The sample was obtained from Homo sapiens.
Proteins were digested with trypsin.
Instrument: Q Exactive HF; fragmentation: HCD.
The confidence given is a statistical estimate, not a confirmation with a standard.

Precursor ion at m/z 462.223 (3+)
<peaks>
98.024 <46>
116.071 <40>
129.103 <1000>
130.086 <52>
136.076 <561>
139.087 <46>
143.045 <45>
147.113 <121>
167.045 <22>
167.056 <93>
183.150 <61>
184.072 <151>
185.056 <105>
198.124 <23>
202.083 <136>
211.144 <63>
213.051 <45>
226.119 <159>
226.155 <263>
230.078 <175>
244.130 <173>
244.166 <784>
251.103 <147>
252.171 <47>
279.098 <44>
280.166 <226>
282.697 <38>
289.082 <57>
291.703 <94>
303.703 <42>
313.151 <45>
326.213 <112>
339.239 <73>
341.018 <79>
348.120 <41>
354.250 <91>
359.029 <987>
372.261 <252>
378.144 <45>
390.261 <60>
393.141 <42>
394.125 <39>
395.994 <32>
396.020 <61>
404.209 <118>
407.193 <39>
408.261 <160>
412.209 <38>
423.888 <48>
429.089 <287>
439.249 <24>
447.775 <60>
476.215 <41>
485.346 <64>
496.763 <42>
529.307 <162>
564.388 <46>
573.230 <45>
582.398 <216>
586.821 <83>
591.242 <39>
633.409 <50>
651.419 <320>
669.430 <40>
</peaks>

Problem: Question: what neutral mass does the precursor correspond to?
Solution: 1383.647 Da, calculated as (m/z − 1.00728) × 3.

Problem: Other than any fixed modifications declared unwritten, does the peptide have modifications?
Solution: Yes. Modification entry: phosphorylation on S6.

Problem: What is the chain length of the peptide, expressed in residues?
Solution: 11 amino acid residues.

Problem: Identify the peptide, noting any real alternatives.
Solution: NDYDKS[+79.9663]PIKPK
Confidence: 0.99
Other candidates: none found

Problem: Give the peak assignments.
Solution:
| m/z | ion |
|---|---|
| 129.103 | y1-H2O |
| 130.086 | y1-NH3 |
| 136.076 | imm Y |
| 147.113 | y1 |
| 202.083 | a2 |
| 213.051 | b2-NH3 |
| 226.155 | y2-H2O |
| 230.078 | b2 |
| 244.166 | y2 |
| 291.703 | y5++ |
| 326.213 | y6-H3PO4++ |
| 339.239 | int(PIK) |
| 354.250 | y3-H2O |
| 372.261 | y3 |
| 378.144 | int(S[+79.9663]PI) |
| 390.261 | y7-H3PO4++ |
| 393.141 | b3 |
| 394.125 | int(DYD) |
| 407.193 | int(YDK) |
| 439.249 | y7++ |
| 447.775 | y8-H3PO4++ |
| 485.346 | y4 |
| 496.763 | y8++ |
| 529.307 | y9-H3PO4++ |
| 582.398 | y5 |
| 586.821 | y10-H3PO4++ |
| 651.419 | y6-H3PO4 |

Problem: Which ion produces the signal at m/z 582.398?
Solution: Peak m/z 582.398 -> y5: the last 5 residues (PIKPK), charge 1+.